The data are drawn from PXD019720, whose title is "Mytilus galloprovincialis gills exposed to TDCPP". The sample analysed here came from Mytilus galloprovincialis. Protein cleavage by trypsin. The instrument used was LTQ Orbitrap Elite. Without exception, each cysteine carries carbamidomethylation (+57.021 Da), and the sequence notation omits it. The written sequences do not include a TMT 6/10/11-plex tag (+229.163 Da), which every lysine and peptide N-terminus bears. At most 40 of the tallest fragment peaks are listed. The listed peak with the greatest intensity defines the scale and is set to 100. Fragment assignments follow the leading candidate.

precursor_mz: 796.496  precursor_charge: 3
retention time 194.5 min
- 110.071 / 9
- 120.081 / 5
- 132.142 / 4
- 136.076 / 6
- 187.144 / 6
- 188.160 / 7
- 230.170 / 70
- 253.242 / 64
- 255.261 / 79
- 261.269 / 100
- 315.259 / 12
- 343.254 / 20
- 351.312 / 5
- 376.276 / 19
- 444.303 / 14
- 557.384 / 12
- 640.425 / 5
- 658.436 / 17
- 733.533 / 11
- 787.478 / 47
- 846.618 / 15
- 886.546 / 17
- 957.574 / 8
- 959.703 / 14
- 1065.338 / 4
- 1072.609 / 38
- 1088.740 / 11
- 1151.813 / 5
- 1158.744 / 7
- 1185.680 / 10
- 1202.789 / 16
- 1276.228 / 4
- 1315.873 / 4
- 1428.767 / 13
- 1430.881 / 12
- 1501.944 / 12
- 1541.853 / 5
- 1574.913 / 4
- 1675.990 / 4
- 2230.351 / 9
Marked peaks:
mz,ion
376.276,y1
733.533,y2
846.618,y3
959.703,y4
1088.740,y5
1202.789,y6
1315.873,y7
1430.881,y8
1501.944,y9
343.254,b1
444.303,b2
557.384,b3
658.436,b4
787.478,b5
886.546,b6
957.574,b7
1072.609,b8
1185.680,b9
1428.767,b11
1541.853,b12
640.425,b4-H2O
315.259,a1
230.170,tag ion
ID: LTLTEVADLNELLKK
Assignment confidence: very strong
Mods: only the fixed ones
Elemental formula: C100[13C]12H194N21[15N]3O31
Intensity explained: 56%
Cleavages seen: 14 of 14
Source protein: Large ribosomal subunit protein bL12m (MGAL_10B083196, A0A8B6DAJ6)
Species: Mytilus galloprovincialis